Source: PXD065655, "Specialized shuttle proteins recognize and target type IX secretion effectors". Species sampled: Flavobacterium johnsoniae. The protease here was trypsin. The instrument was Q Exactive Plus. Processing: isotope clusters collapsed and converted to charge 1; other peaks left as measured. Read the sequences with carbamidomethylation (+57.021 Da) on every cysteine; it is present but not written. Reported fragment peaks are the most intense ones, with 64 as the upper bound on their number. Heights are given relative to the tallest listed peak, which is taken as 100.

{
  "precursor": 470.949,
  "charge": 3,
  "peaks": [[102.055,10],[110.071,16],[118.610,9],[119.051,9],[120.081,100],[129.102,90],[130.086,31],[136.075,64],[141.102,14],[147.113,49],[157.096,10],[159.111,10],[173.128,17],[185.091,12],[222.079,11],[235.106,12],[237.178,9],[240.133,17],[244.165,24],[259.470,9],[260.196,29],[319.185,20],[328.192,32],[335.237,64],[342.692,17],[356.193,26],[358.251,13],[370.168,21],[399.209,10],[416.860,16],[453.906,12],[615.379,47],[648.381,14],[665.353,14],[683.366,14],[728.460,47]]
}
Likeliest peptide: PSKPSSVIQNIIK
How sure: 99%
Mods: none
Explained intensity: 46%
Cleavages seen: 7 of 12
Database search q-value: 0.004
From protein: SprC (sprC, A1E5U3)
Protein positions: 397-409
Neutral mass: 1409.825 Da
Cleavage: one end was not made by the enzyme
Peaks accounted for:
y1-H2O 129.10
y1-NH3 130.09
y1 147.11
b3 2+ 157.10
b2 185.09
b5-H2O 2+ 240.13
y4 2+ 244.17
y2 260.20
int IQN 356.19
y5 615.38
y12-H2O 2+ 648.38
b7-H2O 665.35
b7 683.37
y6 728.46